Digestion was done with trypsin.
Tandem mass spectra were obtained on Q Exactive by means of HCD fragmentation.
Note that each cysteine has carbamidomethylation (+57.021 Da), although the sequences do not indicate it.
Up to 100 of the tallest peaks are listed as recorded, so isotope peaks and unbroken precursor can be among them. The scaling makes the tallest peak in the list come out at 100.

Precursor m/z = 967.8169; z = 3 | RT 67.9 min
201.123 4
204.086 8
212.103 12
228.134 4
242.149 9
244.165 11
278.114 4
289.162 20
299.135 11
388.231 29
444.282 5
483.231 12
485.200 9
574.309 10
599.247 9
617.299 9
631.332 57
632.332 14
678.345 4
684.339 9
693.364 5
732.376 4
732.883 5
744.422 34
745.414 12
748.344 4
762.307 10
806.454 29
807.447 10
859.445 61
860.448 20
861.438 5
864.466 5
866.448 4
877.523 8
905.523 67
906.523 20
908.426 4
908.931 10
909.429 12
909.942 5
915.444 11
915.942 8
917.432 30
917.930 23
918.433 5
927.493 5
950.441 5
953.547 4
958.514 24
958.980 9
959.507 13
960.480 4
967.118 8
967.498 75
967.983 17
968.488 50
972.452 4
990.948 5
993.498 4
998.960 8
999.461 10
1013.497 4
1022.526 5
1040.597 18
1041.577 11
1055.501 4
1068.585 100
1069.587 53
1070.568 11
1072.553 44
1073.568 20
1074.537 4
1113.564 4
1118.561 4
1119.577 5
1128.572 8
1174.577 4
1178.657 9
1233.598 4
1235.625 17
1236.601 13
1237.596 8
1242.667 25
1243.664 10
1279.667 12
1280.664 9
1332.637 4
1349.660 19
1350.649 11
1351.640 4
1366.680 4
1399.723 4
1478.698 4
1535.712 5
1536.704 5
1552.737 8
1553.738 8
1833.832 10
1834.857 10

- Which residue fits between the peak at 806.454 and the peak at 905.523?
  The spacing of 99.069 matches valine (V), whose residue mass is 99.068.

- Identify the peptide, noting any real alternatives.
  DNPRPLIVYPNSGENYNVDLGWVNR, high

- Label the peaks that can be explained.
  212.103 int NP | 278.114 int NY | 289.162 y2 | 299.135 a3 | 388.231 y3 | 483.231 b4 | 485.200 int PNSGE | 574.309 y4 | 599.247 int PNSGEN | 631.332 y5 | 632.332 y5+i | 693.364 b6 | 744.422 y6 | 806.454 b7 | 859.445 y7 | 860.448 y7+i | 877.523 a8 | 905.523 b8 | 906.523 b8+i | 908.426 y16-18^2 | 908.931 y16-17^2 | 909.429 y16-17^2+i | 915.444 b16^2 | 915.942 b16^2+i | 917.432 y16^2 | 917.930 y16^2+i | 918.433 y16^2+2i | 958.514 y8 | 972.452 b17^2 | 998.960 y17^2 | 999.461 y17^2+i | 1013.497 b18-17^2 | 1068.585 b9 | 1069.587 b9+i | 1072.553 y9 | 1235.625 y10 | 1279.667 b11 | 1280.664 b11+i | 1332.637 y11-17 | 1349.660 y11 | 1478.698 y12 | 1535.712 y13 | 1536.704 y13+i | 1833.832 y16

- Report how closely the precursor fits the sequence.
  Expected m/z 967.8141; deviation +2.9 ppm.